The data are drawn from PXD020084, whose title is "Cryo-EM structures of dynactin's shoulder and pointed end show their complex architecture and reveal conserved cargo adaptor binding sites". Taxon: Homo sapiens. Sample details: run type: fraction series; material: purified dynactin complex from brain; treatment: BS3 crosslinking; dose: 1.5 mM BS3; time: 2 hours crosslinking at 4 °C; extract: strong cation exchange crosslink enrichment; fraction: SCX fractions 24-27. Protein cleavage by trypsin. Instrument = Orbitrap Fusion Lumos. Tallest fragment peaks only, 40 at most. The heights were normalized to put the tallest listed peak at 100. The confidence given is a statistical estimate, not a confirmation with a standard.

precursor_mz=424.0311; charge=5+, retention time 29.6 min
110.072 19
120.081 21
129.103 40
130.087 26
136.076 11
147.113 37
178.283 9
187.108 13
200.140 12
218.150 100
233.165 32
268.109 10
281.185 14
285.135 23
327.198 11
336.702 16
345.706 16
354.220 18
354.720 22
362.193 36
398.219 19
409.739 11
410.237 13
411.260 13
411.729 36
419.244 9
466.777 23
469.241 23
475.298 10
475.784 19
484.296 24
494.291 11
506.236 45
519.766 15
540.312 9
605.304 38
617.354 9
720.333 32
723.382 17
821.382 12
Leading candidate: LFHVRPVTQTDVYRADAK
Match confidence: 99%
PTMs: none | Mass error: -1.6 ppm | Explained intensity: 66% | Cleavages seen: 9 of 17 | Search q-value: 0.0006 | Protein match: Rho-associated protein kinase 2 (ROCK2, O75116) | Position in protein: 1205-1222 | Protein's organism: Homo sapiens | Measured neutral mass: 2115.119 Da | Order not shown by the fragments: L1-H3, V4-R5, P6-T8, Y13-D16
Matched peaks:
- 110.072: imm. H
- 120.081: imm. F
- 129.103: y1-H2O
- 130.087: y1-NH3
- 136.076: imm. Y
- 147.113: y1
- 200.140: y2-H2O
- 218.150: y2
- 233.165: a2
- 285.135: int. FH
- 327.198: b5 2+
- 362.193: y6 2+
- 398.219: b3
- 411.729: y7 2+
- 419.244: int. VYR
- 466.777: b8-H2O 2+
- 469.241: y8 2+
- 475.784: b8 2+
- 506.236: int. YRAD
- 519.766: y9 2+
- 723.382: y6